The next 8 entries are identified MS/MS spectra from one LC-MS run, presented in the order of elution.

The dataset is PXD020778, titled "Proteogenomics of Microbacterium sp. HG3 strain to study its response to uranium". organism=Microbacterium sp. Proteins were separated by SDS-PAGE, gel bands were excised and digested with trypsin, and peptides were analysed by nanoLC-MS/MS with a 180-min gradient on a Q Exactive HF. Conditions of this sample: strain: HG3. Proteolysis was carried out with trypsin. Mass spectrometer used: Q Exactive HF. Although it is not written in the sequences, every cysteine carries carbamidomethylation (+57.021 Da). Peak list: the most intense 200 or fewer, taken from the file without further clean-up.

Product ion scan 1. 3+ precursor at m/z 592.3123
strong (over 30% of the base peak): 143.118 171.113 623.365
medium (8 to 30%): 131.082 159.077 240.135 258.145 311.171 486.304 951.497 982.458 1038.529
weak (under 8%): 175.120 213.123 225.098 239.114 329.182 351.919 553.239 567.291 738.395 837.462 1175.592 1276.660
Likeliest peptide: AVSAVATHSNVDHPLTR
Probability correct: 0.99
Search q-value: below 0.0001
Labelled peaks:
m/z 143.118: a2+
m/z 171.113: b2+
m/z 623.365: y5+
m/z 486.304: y4+
m/z 1038.529: y9+
m/z 258.145: b3+
m/z 240.135: b3-H2O+
m/z 159.077: internal-SA
m/z 131.082: internal-SA-CO
m/z 311.171: b4-H2O+
m/z 951.497: y8+
m/z 1175.592: y10+
m/z 738.395: y6+
m/z 175.120: y1+
m/z 329.182: b4+
m/z 225.098: internal-HS
m/z 1276.660: y11+
m/z 239.114: internal-TH
m/z 837.462: y7+

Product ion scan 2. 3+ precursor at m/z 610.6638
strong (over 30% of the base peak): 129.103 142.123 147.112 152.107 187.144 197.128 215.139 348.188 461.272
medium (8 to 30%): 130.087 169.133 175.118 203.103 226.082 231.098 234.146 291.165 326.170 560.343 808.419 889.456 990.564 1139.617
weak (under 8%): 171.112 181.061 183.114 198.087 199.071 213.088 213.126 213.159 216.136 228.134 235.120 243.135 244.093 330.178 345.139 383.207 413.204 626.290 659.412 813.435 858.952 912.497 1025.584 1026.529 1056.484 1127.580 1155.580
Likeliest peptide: LTENPERPYAVVLGGSK
Probability correct: 0.99
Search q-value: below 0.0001
Labelled peaks:
m/z 187.144: a2+
m/z 348.188: y4+
m/z 197.128: b2-H2O+
m/z 215.139: b2+
m/z 461.272: y5+
m/z 129.103: y1-H2O+
m/z 147.112: y1+
m/z 560.343: y6+
m/z 234.146: y2+
m/z 291.165: y3+
m/z 990.564: y10+
m/z 130.087: y1-NH3+
m/z 231.098: internal-TE
m/z 203.103: internal-TE-CO
m/z 326.170: b3-H2O+
m/z 808.419: y15++
m/z 226.082: internal-EN-H2O
m/z 213.088: internal-TE-H2O
m/z 345.139: internal-TEN
m/z 659.412: y7+
m/z 216.136: y2-H2O+
m/z 858.952: y16++
m/z 383.207: internal-PER
m/z 244.093: internal-EN
m/z 171.112: internal-AV
m/z 330.178: y4-H2O+
m/z 228.134: internal-LGG
m/z 213.159: internal-VL

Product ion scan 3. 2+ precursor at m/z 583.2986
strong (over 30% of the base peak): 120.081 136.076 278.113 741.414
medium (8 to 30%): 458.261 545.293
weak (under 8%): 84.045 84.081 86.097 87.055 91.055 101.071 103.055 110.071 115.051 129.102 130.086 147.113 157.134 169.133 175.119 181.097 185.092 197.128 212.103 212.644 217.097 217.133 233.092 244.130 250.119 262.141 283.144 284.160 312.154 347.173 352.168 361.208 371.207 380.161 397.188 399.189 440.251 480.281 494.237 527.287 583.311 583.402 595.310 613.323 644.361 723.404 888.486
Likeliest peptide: GGYFPVSPVDK
Probability correct: 0.99
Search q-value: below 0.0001
Labelled peaks:
m/z 136.076: immonium Y
m/z 741.414: y7+
m/z 120.081: immonium F
m/z 278.113: b3+
m/z 458.261: y4+
m/z 545.293: y5+
m/z 169.133: internal-PV-CO
m/z 262.141: y2+
m/z 284.160: internal-PVS
m/z 644.361: y6+
m/z 888.486: y8+
m/z 197.128: internal-PV
m/z 595.310: internal-PVSPVD
m/z 312.154: internal-PVD
m/z 399.189: internal-SPVD
m/z 250.119: a3+
m/z 129.102: y1-H2O+
m/z 147.113: y1+
m/z 84.081: immonium K-NH3
m/z 723.404: y7-H2O+
m/z 480.281: internal-PVSPV
m/z 130.086: y1-NH3+
m/z 440.251: y4-H2O+
m/z 371.207: y7++
m/z 527.287: y5-H2O+
m/z 244.130: y2-H2O+
m/z 361.208: y3+
m/z 115.051: b2+
m/z 185.092: internal-SP
m/z 87.055: a2+

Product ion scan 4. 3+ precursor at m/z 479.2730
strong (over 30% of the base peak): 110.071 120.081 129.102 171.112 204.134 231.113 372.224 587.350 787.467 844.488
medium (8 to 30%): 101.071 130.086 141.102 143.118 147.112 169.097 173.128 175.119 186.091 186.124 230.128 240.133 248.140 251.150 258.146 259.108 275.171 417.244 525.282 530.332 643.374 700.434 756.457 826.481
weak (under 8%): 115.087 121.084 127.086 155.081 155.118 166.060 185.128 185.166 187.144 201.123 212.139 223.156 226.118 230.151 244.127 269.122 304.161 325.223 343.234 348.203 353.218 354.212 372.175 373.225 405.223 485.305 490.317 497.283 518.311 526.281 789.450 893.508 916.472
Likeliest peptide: QFGPLHLGTLPAGK
Probability correct: 0.99
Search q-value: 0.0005
Labelled peaks:
m/z 110.071: immonium H
m/z 372.224: y4+
m/z 120.081: immonium F
m/z 204.134: y2+
m/z 129.102: y1-H2O+
m/z 258.146: y3-NH3+
m/z 525.282: b5-H2O+
m/z 643.374: y7+
m/z 147.112: y1+
m/z 259.108: b2-NH3+
m/z 186.124: y2-H2O+
m/z 275.171: y3+
m/z 756.457: y8+
m/z 248.140: a2+
m/z 130.086: y1-NH3+
m/z 101.071: a1+
m/z 226.118: internal-PAG
m/z 354.212: y4-H2O+
m/z 373.225: y4+ 13C
m/z 405.223: internal-GPLH
m/z 893.508: y9+
m/z 485.305: y5+
m/z 526.281: b5-H2O+ 13C
m/z 348.203: internal-PLH
m/z 121.084: immonium F 13C
Apparently also in the isolation window: IGSLGLLER (2+, m/z 479.29): b2+ 171.112, y1+ 175.119, y2+ 304.161, y3+ 417.244, y5+ 587.350, y6+ 700.434, y7+ 787.467, y8+ 844.488

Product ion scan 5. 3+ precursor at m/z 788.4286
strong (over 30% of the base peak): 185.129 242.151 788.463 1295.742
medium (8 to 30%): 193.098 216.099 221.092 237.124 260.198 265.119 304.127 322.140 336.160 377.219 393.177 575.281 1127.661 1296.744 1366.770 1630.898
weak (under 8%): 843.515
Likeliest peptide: ALGYTNITYAPAGQVIQRGELK
Probability correct: 0.90
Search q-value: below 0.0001
Labelled peaks:
m/z 1295.742: y12+
m/z 185.129: b2+
m/z 242.151: b3+
m/z 216.099: internal-TN
m/z 193.098: internal-GY-CO
m/z 1296.744: y12+ 13C
m/z 237.124: internal-YT-CO
m/z 1366.770: y13+
m/z 265.119: internal-YT
m/z 1127.661: y10+
m/z 221.092: internal-GY
m/z 1630.898: y15+
m/z 260.198: y2+
m/z 322.140: internal-GYT
m/z 843.515: y7+

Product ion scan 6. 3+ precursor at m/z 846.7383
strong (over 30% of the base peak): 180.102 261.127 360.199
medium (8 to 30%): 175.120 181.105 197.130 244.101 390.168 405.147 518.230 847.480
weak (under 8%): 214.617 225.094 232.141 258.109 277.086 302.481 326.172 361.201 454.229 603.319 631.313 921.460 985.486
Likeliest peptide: LM[Oxidation]EQLGYLDDPADRLGM[Oxidation]LDGQR
Probability correct: 0.90
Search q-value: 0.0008
Labelled peaks:
m/z 360.199: y3+
m/z 261.127: b2+
m/z 175.120: y1+
m/z 197.130: b2-CH4SO+
m/z 518.230: b4+
m/z 390.168: b3+
m/z 405.147: internal-M[Oxidation]EQ
m/z 454.229: b4-CH4SO+
m/z 603.319: a5+
m/z 631.313: b5+
m/z 326.172: b3-CH4SO+
m/z 361.201: y3+ 13C

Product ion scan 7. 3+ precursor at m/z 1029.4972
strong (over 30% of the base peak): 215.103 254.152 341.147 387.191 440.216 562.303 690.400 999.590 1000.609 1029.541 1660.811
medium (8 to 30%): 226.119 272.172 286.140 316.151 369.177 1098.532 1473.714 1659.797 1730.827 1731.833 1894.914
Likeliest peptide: ATVDAYDGSVTLYAWDDEDPVLKTWQK
Probability correct: 0.90
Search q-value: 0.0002
Labelled peaks:
m/z 999.590: y8+
m/z 562.303: y4+
m/z 387.191: b4+
m/z 440.216: b5-H2O+
m/z 215.103: internal-VD
m/z 254.152: b3-H2O+
m/z 690.400: y5+
m/z 286.140: internal-VDA
m/z 1473.714: y12+
m/z 1659.797: y13+
m/z 1731.833: y14+ 13C
m/z 316.151: internal-TVD
m/z 1730.827: y14+
m/z 369.177: b4-H2O+

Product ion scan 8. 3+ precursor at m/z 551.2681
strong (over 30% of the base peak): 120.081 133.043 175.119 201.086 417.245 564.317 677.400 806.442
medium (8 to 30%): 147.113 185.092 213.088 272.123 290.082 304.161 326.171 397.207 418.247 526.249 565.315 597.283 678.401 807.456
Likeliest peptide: ETLAEAACELFLER
Probability correct: 0.90
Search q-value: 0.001
Labelled peaks:
m/z 564.317: y4+
m/z 120.081: immonium F
m/z 175.119: y1+
m/z 133.043: immonium C(cam)
m/z 677.400: y5+
m/z 417.245: y3+
m/z 806.442: y6+
m/z 201.086: internal-AE
m/z 565.315: y4+ 13C
m/z 678.401: y5+ 13C
m/z 397.207: b4-H2O+
m/z 304.161: y2+
m/z 526.249: b5-H2O+
m/z 326.171: b3-H2O+
m/z 272.123: internal-AEA
m/z 597.283: b6-H2O+
m/z 213.088: b2-H2O+
m/z 290.082: internal-CE
m/z 418.247: y3+ 13C